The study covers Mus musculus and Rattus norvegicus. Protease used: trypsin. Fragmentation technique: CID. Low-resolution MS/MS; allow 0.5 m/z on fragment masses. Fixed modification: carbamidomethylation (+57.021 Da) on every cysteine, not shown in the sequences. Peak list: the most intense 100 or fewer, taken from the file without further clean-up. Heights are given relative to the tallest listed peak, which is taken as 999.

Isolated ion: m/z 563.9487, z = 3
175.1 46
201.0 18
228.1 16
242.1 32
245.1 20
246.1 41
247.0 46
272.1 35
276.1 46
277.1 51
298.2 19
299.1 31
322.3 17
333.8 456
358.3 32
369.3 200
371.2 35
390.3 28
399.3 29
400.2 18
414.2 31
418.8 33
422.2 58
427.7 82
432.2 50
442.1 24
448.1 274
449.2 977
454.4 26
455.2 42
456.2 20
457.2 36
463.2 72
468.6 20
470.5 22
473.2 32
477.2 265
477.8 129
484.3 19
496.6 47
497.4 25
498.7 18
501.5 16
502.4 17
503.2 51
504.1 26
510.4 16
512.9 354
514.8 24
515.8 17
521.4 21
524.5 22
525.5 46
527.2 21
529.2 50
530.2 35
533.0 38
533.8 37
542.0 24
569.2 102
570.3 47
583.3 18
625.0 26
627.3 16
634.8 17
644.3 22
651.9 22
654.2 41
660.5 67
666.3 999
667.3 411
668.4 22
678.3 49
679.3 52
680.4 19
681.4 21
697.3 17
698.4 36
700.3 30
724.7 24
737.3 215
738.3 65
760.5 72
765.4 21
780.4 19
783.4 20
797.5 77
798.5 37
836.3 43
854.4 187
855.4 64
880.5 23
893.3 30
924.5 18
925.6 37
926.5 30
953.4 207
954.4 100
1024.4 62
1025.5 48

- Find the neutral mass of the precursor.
  Subtract 1.00728 from the m/z and multiply the result by 3: 1688.824 Da.

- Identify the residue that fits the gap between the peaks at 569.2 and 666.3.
  A gap of 97.1 fits proline (P), residue mass 97.1.

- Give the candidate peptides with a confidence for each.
  1. GLAEAQGAVGVAPFCSR 99%

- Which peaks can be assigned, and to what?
  175.1 is y1, 422.2 is y3, 569.2 is y4, 666.3 is y5, 333.8 is y5^2+, 737.3 is y6, 369.3 is y6^2+, 836.3 is y7, 893.3 is y8, 242.1 is b3, 371.2 is b4, 442.1 is b5, 797.5 is b9, 854.4 is b10, 427.7 is b10^2+, 953.4 is b11, 477.2 is b11^2+, 1024.4 is b12, 512.9 is b12^2+, 667.3 is y5 13C, 738.3 is y6 13C, 798.5 is b9 13C, 855.4 is b10 13C, 954.4 is b11 13C, 1025.5 is b12 13C

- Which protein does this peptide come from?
  Neurexin-2 (Nrxn2, E9Q7X7, Mus musculus), residues 672 to 688 (other genes whose proteins hold it: 3).

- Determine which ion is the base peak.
  The ion observed at m/z 666.3 is y5. It represents the last 5 residues (PFCSR), charge 1+.